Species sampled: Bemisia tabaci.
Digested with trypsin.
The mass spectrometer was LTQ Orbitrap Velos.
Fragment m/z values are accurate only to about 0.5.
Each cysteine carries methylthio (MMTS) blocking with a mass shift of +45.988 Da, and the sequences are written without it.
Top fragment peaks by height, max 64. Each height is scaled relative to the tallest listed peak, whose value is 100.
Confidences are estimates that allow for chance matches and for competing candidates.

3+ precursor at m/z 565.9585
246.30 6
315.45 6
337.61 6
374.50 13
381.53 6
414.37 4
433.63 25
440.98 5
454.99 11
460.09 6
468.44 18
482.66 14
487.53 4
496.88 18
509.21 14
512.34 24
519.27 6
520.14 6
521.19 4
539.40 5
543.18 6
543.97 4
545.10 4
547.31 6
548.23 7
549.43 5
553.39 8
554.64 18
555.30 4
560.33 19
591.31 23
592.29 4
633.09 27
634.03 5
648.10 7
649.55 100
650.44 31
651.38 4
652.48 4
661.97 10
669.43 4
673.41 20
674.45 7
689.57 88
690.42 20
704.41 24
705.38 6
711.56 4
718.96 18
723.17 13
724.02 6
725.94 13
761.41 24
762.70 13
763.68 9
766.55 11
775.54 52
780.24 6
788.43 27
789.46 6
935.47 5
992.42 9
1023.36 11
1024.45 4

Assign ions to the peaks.
246.30 y2; 560.33 y4; 673.41 y5; 788.43 y6; 935.47 y7; 468.44 y7 2+; 992.42 y8; 496.88 y8 2+; 553.39 y9 2+; 591.31 b5; 704.41 b6; 761.41 b7; 454.99 b8 2+; 1023.36 b9; 512.34 b9 2+; 661.97 b11 2+; 725.94 b12 2+; 775.54 b13 2+; 766.55 b13-H2O 2+; 592.29 b5 M+1; 674.45 y5 M+1; 705.38 b6 M+1; 789.46 y6 M+1; 1024.45 b9 M+1

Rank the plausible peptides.
KELCAIGFDLWQVK
How sure: very high

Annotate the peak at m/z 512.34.
Peak at m/z 512.34, assigned b9 2+: the first 9 residues (KELCAIGFD), charge 2+.

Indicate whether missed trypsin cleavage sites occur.
1; cleavage was missed after K1.

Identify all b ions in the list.
b5, b6, b7, b8, b9, b11, b12 and b13.

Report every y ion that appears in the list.
y2, y4, y5, y6, y7, y8 and y9.